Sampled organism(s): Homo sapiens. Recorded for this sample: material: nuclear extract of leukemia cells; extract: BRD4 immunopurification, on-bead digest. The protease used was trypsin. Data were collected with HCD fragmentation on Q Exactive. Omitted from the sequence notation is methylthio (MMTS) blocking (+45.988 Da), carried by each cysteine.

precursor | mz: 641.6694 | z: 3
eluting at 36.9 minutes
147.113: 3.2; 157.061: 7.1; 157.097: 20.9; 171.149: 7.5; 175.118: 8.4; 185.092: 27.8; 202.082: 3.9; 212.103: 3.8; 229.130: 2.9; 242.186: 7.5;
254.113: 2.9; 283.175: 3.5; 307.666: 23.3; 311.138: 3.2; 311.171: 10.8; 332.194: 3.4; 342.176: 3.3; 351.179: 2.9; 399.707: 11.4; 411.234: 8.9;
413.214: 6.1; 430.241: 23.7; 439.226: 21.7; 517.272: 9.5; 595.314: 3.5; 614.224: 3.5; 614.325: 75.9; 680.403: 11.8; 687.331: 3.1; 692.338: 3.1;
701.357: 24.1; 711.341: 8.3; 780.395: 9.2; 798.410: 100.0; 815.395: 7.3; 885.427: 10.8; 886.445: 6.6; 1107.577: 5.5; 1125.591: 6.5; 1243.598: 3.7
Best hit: LKPGGVGAPSSSSPSPSPSAR, 90%
Formula: C81H135N25O29
Monoisotopic mass: 1921.9858 Da
Error: +0.3 ppm
Explained intensity: 84%
Taxon: Homo sapiens
Observed mass: 1921.986 Da
Residues the ladder does not order: L1-K2, P3-A8, P9-S13, P18-A20
Ion assignments: {"157.097": "int(GV)", "175.118": "y1", "185.092": "int(PS)", "212.103": "int(PGG)", "229.130": "y2-NH3", "242.186": "b2", "283.175": "int(KPG)", "307.666": "y6²⁺", "311.171": "int(PGGV)", "332.194": "b8-NH3²⁺", "342.176": "y7-H2O²⁺", "351.179": "y7²⁺", "399.707": "y8²⁺", "413.214": "y4-NH3", "430.241": "y4", "439.226": "int(PGGVGA)", "517.272": "y5", "614.325": "y6", "680.403": "b8", "701.357": "y7", "780.395": "y8-H2O", "798.410": "y8", "1107.577": "b13-H2O", "1125.591": "b13", "1243.598": "y13"}